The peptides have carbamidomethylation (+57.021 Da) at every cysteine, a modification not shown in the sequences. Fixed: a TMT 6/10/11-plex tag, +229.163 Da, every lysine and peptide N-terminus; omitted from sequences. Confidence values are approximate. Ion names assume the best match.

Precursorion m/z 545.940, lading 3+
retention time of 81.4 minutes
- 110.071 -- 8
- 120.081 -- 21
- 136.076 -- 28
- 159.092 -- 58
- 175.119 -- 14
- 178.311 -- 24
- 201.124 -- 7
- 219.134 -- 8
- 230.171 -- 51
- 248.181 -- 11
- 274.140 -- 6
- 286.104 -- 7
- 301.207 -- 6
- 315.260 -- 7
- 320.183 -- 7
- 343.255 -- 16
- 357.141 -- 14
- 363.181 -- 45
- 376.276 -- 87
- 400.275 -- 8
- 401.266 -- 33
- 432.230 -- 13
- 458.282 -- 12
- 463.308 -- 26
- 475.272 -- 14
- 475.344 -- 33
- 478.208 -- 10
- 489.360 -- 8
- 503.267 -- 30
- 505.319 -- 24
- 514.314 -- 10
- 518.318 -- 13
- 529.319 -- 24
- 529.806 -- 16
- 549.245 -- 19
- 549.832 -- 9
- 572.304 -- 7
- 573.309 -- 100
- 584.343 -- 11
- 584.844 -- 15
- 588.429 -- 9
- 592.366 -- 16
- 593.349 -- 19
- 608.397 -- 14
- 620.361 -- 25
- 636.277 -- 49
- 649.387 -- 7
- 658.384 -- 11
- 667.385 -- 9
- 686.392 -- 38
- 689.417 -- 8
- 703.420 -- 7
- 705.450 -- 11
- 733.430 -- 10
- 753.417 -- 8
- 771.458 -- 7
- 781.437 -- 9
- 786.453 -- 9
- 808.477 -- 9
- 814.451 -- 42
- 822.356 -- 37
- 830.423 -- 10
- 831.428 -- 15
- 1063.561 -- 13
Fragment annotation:
mz,ion
175.119,y1 +R
363.181,y3 +GM
478.208,y4 +D
549.245,y5 +A
636.277,y6 +S
822.356,y7 +W
343.255,b1 +I
458.282,b2 +D
573.309,b3 +D
686.392,b4 +L
814.451,b5 +Q
315.260,a1
786.453,a5
159.092,W immonium
230.171,cleaved tag
Sequence: IDDLQWSADGMR
Match probability: 0.99
Chemical formula: C67[13C]4H111N18[15N]O23S
Calculated mass: 1634.7925 Da
Matched intensity: 41%
Order not shown by the fragments: G10-M11

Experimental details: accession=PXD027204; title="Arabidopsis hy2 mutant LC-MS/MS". Sample organism: Arabidopsis thaliana. Experimental condition: strain: Col-4; material: seedlings; genotype: wild type; medium: half-strength Murashige and Skoog, 1% sucrose, agar; fraction: 5. Digest: trypsin. Peptides were fragmented with HCD and the spectra were recorded on Orbitrap Fusion Lumos.